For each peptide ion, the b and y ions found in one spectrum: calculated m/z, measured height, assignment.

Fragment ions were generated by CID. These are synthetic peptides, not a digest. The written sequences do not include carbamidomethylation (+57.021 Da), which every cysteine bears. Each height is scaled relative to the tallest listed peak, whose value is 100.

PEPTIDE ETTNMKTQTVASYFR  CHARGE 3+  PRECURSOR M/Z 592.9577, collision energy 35
175.119 2 y1+
231.098 2 b2+
243.129 1 y3++
322.164 8 y5++
322.187 8 y2+
332.145 1 b3+
353.165 1 b6++
371.698 4 y6++
422.222 5 y7++
446.188 1 b4+
485.251 17 y3+
486.251 8 y8++
518.242 4 b9++
536.775 7 y9++
567.777 14 b10++
572.283 55 y4+
577.229 11 b5+
600.822 14 y10++
643.320 100 y5+
646.811 3 b12++
666.342 10 y11++
705.324 2 b6+
723.364 7 y12++
728.343 2 b13++
742.388 15 y6+
773.888 23 y13++
801.877 2 b14++
806.371 1 b7+
824.412 4 y14++
843.436 10 y7+
934.430 1 b8+
971.495 1 y8+
1035.478 2 b9+
1072.542 1 y9+
1134.546 1 b10+
1205.583 1 b11+

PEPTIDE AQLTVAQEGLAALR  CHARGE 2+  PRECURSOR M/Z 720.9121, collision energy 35
200.103 1 b2+
288.203 10 y2+
313.187 6 b3+
359.240 21 y3+
365.216 1 y7++
414.235 6 b4+
429.246 1 y8++
430.277 26 y4+
513.303 15 b5+
514.298 3 y10++
543.361 9 y5+
564.822 1 y11++
584.340 8 b6+
600.383 34 y6+
621.364 19 y12++
685.394 3 y13++
729.425 22 y7+
841.441 15 b8+
857.484 37 y8+
898.463 5 b9+
928.521 100 y9+
1011.547 15 b10+
1027.589 27 y10+
1082.584 18 b11+
1128.637 32 y11+
1153.621 14 b12+
1241.721 18 y12+
1266.705 10 b13+

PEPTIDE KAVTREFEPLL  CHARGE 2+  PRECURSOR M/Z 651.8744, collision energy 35
200.139 1 b2+
245.186 4 y2+
299.208 1 b3+
342.239 25 y3+
343.203 3 b6++
400.255 1 b4+
416.737 1 b7++
452.250 1 y7++
471.281 3 y4+
481.259 5 b8++
529.785 20 b9++
552.308 1 y9++
556.357 2 b5+
586.327 100 b10++
587.827 3 y10++
618.350 1 y5+
685.399 4 b6+
747.392 1 y6+
832.468 10 b7+
903.493 2 y7+
961.510 76 b8+
1004.541 6 y8+
1058.563 1 b9+
1103.609 10 y9+
1171.647 1 b10+
1174.647 14 y10+